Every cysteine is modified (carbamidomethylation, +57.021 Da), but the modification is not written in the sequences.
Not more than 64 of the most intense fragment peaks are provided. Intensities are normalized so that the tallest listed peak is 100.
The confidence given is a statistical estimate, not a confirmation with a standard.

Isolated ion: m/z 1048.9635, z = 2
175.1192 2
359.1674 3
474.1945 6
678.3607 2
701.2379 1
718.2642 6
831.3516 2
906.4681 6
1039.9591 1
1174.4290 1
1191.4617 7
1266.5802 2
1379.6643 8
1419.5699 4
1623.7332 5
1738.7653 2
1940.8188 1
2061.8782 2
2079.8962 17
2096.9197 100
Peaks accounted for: 175.12 (y1+); 678.36 (y5+); 906.47 (y7+); 1266.58 (y10+); 1379.66 (y11+); 1623.73 (y13+); 1738.77 (y14+); 1940.82 (y16+); 359.17 (b3+); 474.19 (b4+); 718.26 (b6+); 831.35 (b7+); 1191.46 (b10+); 1419.57 (b12+); 701.24 (b6-NH3+); 1174.43 (b10-NH3+); 1039.96 (p-H2O++); 2096.92 (p+)
Candidate: RSDDEDIMNDVEFLNER (99%)
Mods: none; Chemical formula: C85H133N25O35S; Calculated monoisotopic mass: 2095.9117 Da; Measured neutral mass: 2095.912 Da

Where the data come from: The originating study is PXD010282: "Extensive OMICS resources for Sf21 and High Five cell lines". The study covers Spodoptera frugiperda and Trichoplusia ni. The sample: strain: High Five; material: cells; extract: tryptic peptides, high pH reversed-phase prefractionated; method: MaxQuant Andromeda peak list, HCD FTMS. Proteins were digested with trypsin. Note that fragments of known charge are reported as if singly charged.